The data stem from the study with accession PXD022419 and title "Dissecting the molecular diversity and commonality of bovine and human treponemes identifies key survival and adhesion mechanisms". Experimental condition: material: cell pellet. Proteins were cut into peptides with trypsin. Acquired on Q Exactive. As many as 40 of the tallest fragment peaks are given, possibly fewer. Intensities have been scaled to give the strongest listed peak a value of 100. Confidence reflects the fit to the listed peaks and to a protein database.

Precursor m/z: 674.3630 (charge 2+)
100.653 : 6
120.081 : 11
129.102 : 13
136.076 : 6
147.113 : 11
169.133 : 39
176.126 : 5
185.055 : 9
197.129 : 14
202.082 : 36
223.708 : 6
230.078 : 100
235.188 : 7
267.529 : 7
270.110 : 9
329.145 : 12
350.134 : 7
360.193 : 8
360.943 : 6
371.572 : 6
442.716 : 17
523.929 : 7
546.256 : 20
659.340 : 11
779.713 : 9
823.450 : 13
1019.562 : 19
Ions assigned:
* 129.102 = y1-H2O
* 136.076 = immonium Y
* 147.113 = y1
* 169.133 = internal VP-CO
* 197.129 = internal VP
* 202.082 = a2
* 230.078 = b2
* 329.145 = b3
* 350.134 = internal YGE
* 360.193 = internal PVY
* 546.256 = internal PVYGE
* 659.340 = internal PVYGEI
* 823.450 = y7
* 1019.562 = y9
Rank 1: NDVPVYGEITLK (confidence 90%)
Molecular formula: C61H98N14O20
Calculated monoisotopic mass: 1346.7082 Da
Error: +2.4 ppm
Intensity explained: 75%
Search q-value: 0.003
Observed mass: 1346.711 Da